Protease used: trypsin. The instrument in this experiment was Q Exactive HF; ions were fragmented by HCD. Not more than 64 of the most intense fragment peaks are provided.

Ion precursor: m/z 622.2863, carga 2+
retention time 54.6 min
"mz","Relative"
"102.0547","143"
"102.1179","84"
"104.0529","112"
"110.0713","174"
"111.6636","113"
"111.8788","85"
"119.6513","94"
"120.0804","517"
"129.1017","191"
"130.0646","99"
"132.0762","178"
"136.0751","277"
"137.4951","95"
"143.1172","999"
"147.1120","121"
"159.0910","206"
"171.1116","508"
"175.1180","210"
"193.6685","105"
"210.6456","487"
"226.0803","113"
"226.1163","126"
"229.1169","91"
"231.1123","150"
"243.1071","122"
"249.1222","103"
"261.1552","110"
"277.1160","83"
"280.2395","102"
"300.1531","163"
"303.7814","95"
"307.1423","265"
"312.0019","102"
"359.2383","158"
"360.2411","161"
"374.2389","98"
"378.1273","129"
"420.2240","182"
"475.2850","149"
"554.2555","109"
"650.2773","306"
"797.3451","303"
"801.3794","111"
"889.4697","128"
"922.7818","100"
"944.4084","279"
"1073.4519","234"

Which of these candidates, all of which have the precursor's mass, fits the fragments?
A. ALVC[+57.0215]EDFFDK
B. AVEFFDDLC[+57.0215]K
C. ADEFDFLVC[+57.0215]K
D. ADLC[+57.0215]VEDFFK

Final answer: B, AVEFFDDLC[+57.0215]K. Counting the matched b and y ions gives 1 for A, 9 for B, 2 for C and 3 for D.

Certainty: 0.99
Peaks accounted for: [(143.1172, "a2"), (120.0804, "Imm-F"), (171.1116, "b2"), (650.2773, "y5"), (797.3451, "y6"), (944.4084, "y7"), (307.1423, "y2"), (1073.4519, "y8"), (129.1017, "y1-18"), (420.2240, "y3"), (300.1531, "b3"), (102.0547, "Imm-E"), (378.1273, "FDD internal"), (147.1120, "y1"), (249.1222, "EF-28 internal"), (229.1169, "VE internal"), (277.1160, "EF internal")]